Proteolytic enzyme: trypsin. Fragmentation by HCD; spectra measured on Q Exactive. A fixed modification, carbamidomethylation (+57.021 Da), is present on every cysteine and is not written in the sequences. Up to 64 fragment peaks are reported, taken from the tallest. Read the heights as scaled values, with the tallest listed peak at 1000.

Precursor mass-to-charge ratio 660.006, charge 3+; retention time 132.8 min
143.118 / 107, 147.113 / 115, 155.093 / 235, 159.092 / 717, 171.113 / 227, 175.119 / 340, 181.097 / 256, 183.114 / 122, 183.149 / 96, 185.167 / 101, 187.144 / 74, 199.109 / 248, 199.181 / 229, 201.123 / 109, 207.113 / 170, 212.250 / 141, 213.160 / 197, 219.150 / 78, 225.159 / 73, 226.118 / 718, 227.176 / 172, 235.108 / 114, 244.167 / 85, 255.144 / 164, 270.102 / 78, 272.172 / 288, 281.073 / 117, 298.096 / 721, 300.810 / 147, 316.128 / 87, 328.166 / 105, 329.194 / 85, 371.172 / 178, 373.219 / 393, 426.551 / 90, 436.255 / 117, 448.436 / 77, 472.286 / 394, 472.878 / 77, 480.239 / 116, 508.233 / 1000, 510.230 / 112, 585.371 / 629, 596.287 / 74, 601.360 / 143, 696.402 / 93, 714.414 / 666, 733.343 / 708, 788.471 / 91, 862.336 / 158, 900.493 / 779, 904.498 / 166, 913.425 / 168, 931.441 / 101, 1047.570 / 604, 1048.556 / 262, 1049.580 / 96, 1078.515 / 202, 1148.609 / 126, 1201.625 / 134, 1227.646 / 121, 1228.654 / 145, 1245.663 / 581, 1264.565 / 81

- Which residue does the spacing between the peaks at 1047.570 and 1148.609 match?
  The gap amounts to 101.039; the matching residue is threonine (T) at residue mass 101.048.

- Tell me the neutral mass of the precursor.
  M = (m/z − 1.00728) × 3 = 1976.996 Da.

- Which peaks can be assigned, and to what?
    175.119 y1
  272.172 y2
  373.219 y3
  472.286 y4
  585.371 y5
  714.414 y6
  900.493 y7
  1047.570 y8
  1148.609 y9
  1245.663 y10
  298.096 b2
  508.233 b4
  733.343 b6
  931.441 b8
  1078.515 b9
  255.144 y2-17
  696.402 y6-18
  1227.646 y10-18
  913.425 b8-18
  270.102 a2
  480.239 a4
  171.113 int PT-28
  181.097 int PT-18
  183.114 int VT-18
  185.167 int LV-28
  199.109 int PT
  201.123 int VT
  213.160 int LV
  226.118 int PQ
  316.128 int WE
  371.172 int CPL
  436.255 int PLPQ
  159.092 imm(W)
  1228.654 y10-18 iso1

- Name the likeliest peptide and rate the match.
  HCPLPQPTFWELVTPR
Estimated confidence: 0.99

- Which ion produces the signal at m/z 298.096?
  m/z 298.096 = b2; the first 2 residues (HC), charge 1+.

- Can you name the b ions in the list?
  b2, b4, b6, b8 and b9.

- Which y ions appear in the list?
  y1, y2, y3, y4, y5, y6, y7, y8, y9 and y10.

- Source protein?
  Sterol O-acyltransferase 2 (Soat2, Q7TQM4), residues 503 to 518 (not unique: other genes encoding it, 1).